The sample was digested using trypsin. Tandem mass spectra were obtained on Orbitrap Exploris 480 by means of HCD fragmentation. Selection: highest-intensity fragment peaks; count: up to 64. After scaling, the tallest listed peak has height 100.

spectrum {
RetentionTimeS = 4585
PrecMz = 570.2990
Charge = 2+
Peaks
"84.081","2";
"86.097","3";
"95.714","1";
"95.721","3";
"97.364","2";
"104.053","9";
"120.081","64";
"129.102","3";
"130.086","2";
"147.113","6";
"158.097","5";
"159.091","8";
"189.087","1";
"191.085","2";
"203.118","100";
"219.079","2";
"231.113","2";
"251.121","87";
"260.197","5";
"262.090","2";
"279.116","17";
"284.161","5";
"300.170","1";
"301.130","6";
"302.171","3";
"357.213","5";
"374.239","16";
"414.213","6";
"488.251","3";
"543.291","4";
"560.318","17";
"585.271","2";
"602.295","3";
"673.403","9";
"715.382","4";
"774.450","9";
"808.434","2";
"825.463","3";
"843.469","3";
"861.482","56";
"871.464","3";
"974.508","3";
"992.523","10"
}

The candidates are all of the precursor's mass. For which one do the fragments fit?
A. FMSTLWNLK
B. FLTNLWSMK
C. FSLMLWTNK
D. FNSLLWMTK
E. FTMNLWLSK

A. Compare the matched b and y ions: 9 for A, 2 for B, 2 for C, 2 for D and 2 for E.

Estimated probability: 0.99
Assigned peaks: 147.113 y1 +K | 260.197 y2 +L | 374.239 y3 +N | 560.318 y4 +W | 673.403 y5 +L | 774.450 y6 +T | 861.482 y7 +S | 992.523 y8 +M | 279.116 b2 +FM | 129.102 y1-H2O | 130.086 y1-NH3 | 357.213 y3-NH3 | 543.291 y4-NH3 | 843.469 y7-H2O | 974.508 y8-H2O | 488.251 y8-NH3++ | 251.121 a2 | 189.087 ST internal | 191.085 MS-CO internal | 219.079 MS internal | 284.161 STL-H2O internal | 300.170 LW internal | 301.130 WN internal | 302.171 STL internal | 414.213 LWN internal | 84.081 Imm-K-NH3 | 86.097 Imm-L/I | 104.053 Imm-M | 120.081 Imm-F | 159.091 Imm-W